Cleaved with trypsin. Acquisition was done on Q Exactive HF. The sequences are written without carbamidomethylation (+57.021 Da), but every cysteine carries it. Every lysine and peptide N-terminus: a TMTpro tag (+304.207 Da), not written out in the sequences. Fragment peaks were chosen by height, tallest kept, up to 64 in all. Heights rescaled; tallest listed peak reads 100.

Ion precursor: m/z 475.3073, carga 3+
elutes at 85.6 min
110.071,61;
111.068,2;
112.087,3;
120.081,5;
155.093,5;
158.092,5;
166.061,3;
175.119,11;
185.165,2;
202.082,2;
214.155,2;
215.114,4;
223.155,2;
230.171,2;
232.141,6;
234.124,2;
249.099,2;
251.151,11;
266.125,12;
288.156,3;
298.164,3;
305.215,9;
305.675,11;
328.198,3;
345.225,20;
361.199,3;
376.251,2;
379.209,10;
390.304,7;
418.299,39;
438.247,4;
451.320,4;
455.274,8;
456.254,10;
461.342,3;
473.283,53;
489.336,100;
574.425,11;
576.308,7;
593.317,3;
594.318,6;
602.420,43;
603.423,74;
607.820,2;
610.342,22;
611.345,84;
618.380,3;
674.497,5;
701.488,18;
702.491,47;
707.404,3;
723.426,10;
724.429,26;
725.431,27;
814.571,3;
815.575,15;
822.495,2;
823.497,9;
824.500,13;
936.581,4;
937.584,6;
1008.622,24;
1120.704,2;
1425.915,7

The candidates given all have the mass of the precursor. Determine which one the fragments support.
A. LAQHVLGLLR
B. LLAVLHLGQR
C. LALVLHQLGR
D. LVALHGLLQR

Candidate C, LALVLHQLGR.

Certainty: 0.99
Labelled peaks:
110.071 imm. H
112.087 imm. R-NH3
158.092 y1-NH3
175.119 y1
215.114 y2-NH3
223.155 int LH-CO
232.141 y2
251.151 int LH
266.125 int HQ
305.215 whole tag
305.675 y5++
328.198 y3-NH3
345.225 y3
379.209 int LHQ
390.304 a1
418.299 b1
455.274 y4-H2O
456.254 y4-NH3
461.342 a2
473.283 y4
489.336 b2
574.425 a3
593.317 y5-NH3
602.420 b3
610.342 y5
701.488 b4
723.426 y6
814.571 b5
822.495 y7